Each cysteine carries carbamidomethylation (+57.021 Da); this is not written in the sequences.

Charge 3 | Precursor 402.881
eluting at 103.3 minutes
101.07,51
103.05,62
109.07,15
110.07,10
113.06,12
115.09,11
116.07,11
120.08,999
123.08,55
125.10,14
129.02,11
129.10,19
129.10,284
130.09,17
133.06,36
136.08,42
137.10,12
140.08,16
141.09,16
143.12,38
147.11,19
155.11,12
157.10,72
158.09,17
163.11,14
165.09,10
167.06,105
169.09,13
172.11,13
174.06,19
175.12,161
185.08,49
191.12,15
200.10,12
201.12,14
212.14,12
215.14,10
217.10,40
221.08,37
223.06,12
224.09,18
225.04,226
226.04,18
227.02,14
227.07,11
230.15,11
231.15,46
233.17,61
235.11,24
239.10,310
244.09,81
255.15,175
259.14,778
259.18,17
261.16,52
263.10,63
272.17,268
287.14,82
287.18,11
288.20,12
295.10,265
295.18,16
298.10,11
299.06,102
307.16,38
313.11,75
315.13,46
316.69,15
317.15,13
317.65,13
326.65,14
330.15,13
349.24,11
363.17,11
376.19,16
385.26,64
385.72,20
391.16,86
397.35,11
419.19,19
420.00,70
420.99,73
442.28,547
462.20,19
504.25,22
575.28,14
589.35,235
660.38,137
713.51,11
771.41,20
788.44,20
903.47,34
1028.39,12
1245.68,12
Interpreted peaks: imm. Q 101.07, imm. F 120.08, a1 129.10, b1 157.10, y1-NH3 158.09, int. QA-CO 172.11, y1 175.12, int. QA 200.10, int. FD-CO 235.11, int. DQ 244.09, y2-NH3 255.15, int. FD 263.10, y2 272.17, y5^2 295.18, int. DQA 315.13, y3 385.26, int. FDQ 391.16, b3 419.19, y4 442.28, int. FDQA 462.20, y5 589.35, y6 660.38, y7-NH3 771.41, y7 788.44, y8 903.47
Likeliest peptide: (carb)-LFDQAFGLPR
Estimated probability: 0.99
Mods: carbamylation on the N-terminus; Formula: C56H83N15O15; Share of listed intensity explained: 51%; Bonds covered: 9 of 9; Protein's organism: Homo sapiens; Neutral mass: 1205.621 Da

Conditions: Organism: Homo sapiens. Conditions of this sample: material: bladder tissue; method: LC-MS/MS, Q Exactive HF. Protein cleavage by trypsin. Note that fragmentation was by HCD.